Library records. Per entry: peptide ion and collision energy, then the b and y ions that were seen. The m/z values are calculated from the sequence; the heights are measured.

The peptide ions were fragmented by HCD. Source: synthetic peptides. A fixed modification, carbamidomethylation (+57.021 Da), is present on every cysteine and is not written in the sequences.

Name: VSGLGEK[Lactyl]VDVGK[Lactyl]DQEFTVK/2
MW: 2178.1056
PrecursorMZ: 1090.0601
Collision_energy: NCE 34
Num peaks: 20
147.11 19 y1
187.11 12 b2
244.13 22 b3
246.18 9 y2
347.23 21 y3
357.21 10 b4
494.30 34 y4
543.28 8 b6
557.29 10 b11++
623.34 12 y5
743.39 18 b7
751.40 30 y6
866.43 23 y7
957.49 19 b9
1066.54 11 y8
1123.56 100 y9
1222.63 40 y10
1337.66 81 y11
1436.73 48 y12
1636.84 14 y13

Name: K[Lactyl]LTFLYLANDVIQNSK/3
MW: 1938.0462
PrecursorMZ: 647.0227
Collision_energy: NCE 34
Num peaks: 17
147.11 38 y1
234.14 12 y2
314.21 37 b2
348.19 57 y3
415.26 20 b3
419.74 8 b6++
476.25 52 y4
562.32 29 b4
589.33 100 y5
675.41 48 b5
688.40 44 y6
803.43 35 y7
838.47 49 b6
917.47 64 y8
951.55 8 b7
988.51 53 y9
1101.59 14 y10

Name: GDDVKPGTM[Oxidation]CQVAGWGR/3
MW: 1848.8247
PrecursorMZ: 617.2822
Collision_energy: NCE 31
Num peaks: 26
173.06 27 b2
175.12 13 y1
209.61 1 y3++
232.14 15 y2
238.12 1 y4++
273.64 1 y5++
288.08 45 b3
323.18 3 y6++
385.69 1 b8++
387.15 15 b4
418.22 3 y3
459.20 2 b9++
475.24 44 y4
515.25 3 b5
546.28 100 y5
591.26 1 y10++
619.77 1 y11++
645.35 43 y6
688.30 4 b13++
770.37 6 b8
773.41 16 y7
781.88 1 y14++
917.40 6 b9
933.44 1 y8
1181.52 1 y10
1375.60 1 b13

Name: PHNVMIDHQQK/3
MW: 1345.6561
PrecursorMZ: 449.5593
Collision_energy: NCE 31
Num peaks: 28
147.11 31 y1
224.62 2 b4++
235.12 100 b2
270.65 33 y4++
275.17 5 y2
290.14 2 b5++
328.16 10 y5++
349.16 27 b3
384.70 6 y6++
403.23 7 y3
448.23 52 b4
472.72 1 b8++
499.76 7 y8++
536.75 4 b9++
540.29 29 y4
556.78 19 y9++
579.27 29 b5
600.78 5 b10++
625.31 17 y10++
655.32 38 y5
692.35 3 b6
768.40 22 y6
807.38 9 b7
899.44 21 y7
944.44 4 b8
998.51 2 y8
1072.50 1 b9
1112.55 1 y9

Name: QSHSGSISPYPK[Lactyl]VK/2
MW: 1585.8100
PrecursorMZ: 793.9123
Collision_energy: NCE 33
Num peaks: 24
147.11 18 y1
216.10 3 b2
246.18 12 y2
353.16 14 b3
440.19 3 b4
446.30 9 y3
497.21 3 b5
543.35 100 y4
584.24 5 b6
686.37 24 y12++
697.33 5 b7
706.41 8 y5
729.88 3 y13++
784.36 7 b8
803.47 37 y6
890.50 34 y7
1003.58 10 y8
1044.47 15 b10
1090.61 9 y9
1141.53 12 b11
1147.64 25 y10
1234.67 40 y11
1371.73 8 y12
1440.71 3 b13

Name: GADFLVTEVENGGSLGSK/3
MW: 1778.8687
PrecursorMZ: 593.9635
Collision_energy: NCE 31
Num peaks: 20
129.07 64 b2
147.11 100 y1
234.14 28 y2
244.09 79 b3
274.66 4 y6++
291.17 41 y3
391.16 36 b4
404.25 49 y4
491.28 13 y5
504.25 44 b5
548.30 28 y6
589.29 20 y12++
603.31 32 b6
605.33 64 y7
704.36 25 b7
719.37 8 y8
833.40 46 b8
947.48 7 y10
1061.52 1 b10
1076.52 7 y11

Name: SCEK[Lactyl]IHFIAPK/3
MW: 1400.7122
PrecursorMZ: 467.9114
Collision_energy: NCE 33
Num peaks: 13
147.11 27 y1
244.17 100 y2
288.18 1 y5++
315.20 33 y3
356.71 18 y6++
413.25 9 y7++
428.29 12 y4
513.31 18 y8++
575.36 23 y5
577.83 15 y9++
712.41 33 y6
825.50 16 y7
1025.61 4 y8

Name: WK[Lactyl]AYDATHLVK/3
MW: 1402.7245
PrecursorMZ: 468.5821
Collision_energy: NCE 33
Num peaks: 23
147.11 73 y1
246.18 32 y2
248.67 23 y4++
299.19 10 y5++
334.71 15 y6++
359.27 35 y3
387.20 48 b2
392.22 11 y7++
458.24 34 b3
473.75 14 y8++
496.32 48 y4
509.27 8 y9++
523.24 10 b8++
597.37 47 y5
609.33 12 y10++
621.30 9 b4
668.41 45 y6
736.33 13 b5
783.44 100 y7
807.37 4 b6
908.41 3 b7
946.50 54 y8
1017.54 30 y9

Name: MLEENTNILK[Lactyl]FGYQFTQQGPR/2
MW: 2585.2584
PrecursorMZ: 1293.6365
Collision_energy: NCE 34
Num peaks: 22
175.12 18 y1
245.13 19 b2
272.17 9 y2
329.19 32 y3
374.17 18 b3
457.25 17 y4
503.22 11 b4
585.31 15 y5
617.26 7 b5
686.36 23 y6
718.31 6 b6
832.35 5 b7
833.43 23 y7
945.43 15 b8
961.48 28 y8
1124.55 22 y9
1181.57 95 y10
1328.64 100 y11
1528.75 54 y12
1641.84 52 y13
1754.92 10 y14
1868.97 5 y15

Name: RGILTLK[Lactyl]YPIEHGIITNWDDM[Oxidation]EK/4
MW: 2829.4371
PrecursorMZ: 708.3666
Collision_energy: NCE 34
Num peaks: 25
147.11 21 y1
276.16 10 y2
327.21 10 b3
423.19 20 y3
427.78 9 b7++
440.30 23 b4
535.24 6 y13+++
538.22 21 y4
541.35 45 b5
653.24 32 y5
654.43 73 b6
737.84 14 y12++
802.36 5 y13++
839.32 22 y6
854.55 100 b7
889.02 9 b15++
907.42 72 y15++
953.37 15 y7
988.96 31 y16++
996.57 6 b17++
1017.61 22 b8
1054.41 17 y8
1089.01 8 y17++
1356.79 6 b11
1474.66 7 y12